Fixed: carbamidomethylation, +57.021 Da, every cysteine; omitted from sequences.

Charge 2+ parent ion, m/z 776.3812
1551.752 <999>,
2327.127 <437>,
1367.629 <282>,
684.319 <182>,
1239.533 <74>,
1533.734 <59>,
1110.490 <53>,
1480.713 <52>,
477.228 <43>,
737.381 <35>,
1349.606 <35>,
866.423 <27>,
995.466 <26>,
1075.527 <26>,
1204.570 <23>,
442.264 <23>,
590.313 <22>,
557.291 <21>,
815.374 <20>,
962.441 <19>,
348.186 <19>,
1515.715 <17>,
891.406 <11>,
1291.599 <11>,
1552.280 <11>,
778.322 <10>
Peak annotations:
348.19,y3
477.23,y4
590.31,y5
737.38,y6
866.42,y7
995.47,y8
1110.49,y9
1239.53,y10
1367.63,y11
684.32,y11^2
1480.71,y12
442.26,b4
557.29,b5
815.37,b7
962.44,b8
1075.53,b9
1204.57,b10
1291.60,b11
1349.61,y11-H2O
1551.75,prec
Candidates, best first:
- ALKEDEEFIESNK | secure
Mods: none
Molecular formula: C67H106N16O26
Calculated mass: 1550.7464 Da
Precursor error: +0.9 ppm
Share of listed intensity explained: 78%
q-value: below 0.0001
Measured neutral mass: 1550.748 Da
Order not fixed by the main ion series: N12-K13

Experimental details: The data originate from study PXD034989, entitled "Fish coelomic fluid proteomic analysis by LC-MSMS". Digestion of the proteins employed trypsin. Instrument of acquisition: timsTOF Pro.